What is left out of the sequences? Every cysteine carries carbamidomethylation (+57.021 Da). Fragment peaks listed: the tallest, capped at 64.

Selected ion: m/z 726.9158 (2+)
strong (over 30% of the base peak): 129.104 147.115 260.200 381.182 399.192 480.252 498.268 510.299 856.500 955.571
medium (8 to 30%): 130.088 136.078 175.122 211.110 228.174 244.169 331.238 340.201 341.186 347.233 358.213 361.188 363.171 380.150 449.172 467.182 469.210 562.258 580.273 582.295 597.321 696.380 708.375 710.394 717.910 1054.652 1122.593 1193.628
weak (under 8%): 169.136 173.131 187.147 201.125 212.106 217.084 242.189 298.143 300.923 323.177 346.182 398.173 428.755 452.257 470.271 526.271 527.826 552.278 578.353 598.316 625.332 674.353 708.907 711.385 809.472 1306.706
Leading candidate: IN(-nh3)STVVKPANDAIK 70% / none of these 30%
Peak labels:
- 129.104: y1-18
- 130.088: y1-17
- 147.115: y1
- 173.131: int TV-28
- 201.125: int TV
- 211.110: b2
- 228.174: int VK
- 242.189: y2-18
- 260.200: y2
- 298.143: b3
- 331.238: y3
- 381.182: b4-18
- 398.173: int PAND
- 399.192: b4
- 428.755: y8^2
- 469.210: int PANDA
- 480.252: b5-18
- 527.826: y10^2
- 578.353: y11^2
- 582.295: int PANDAI
- 710.394: y7-18
- 717.910: parent-18^2
- 856.500: y8
- 955.571: y9
- 1122.593: b11
- 1193.628: b12
- 1306.706: b13

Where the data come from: The digest was prepared with trypsin. Fragment spectra were generated by HCD and measured on Q Exactive HF-X.